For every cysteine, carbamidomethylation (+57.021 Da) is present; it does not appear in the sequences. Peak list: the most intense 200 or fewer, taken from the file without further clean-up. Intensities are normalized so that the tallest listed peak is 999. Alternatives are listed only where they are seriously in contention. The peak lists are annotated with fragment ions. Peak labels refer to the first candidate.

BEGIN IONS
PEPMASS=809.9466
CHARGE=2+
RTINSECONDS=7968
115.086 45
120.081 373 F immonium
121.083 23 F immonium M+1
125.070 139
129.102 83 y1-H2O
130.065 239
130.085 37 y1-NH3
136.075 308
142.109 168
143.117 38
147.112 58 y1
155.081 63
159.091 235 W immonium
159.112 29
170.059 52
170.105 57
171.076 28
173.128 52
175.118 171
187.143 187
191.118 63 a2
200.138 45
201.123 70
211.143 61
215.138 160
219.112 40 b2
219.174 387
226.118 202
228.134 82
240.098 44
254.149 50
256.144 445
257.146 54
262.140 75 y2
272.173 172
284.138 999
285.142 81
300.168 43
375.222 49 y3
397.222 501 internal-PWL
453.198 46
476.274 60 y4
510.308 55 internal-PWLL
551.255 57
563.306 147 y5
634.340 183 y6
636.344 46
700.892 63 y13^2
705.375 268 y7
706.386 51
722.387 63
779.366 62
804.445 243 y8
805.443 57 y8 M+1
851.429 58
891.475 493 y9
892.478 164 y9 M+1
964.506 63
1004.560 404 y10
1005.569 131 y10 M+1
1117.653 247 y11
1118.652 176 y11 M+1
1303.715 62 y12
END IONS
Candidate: FAPWLLSVAASTIDK
Certainty: 99%
Modifications: none
Intensity explained: 47%
Bonds covered: 13 of 14
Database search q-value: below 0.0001
Taxon: Glycine max
Residues whose order the peaks leave open: F1-A2

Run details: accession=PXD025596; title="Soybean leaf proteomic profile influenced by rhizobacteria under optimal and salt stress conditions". The sample was obtained from Glycine max. Sample details: material: leaf; setting: growth chamber, vermiculite; time: 28 days after planting. Cleavage enzyme: trypsin. Which instrument? Q Exactive HF.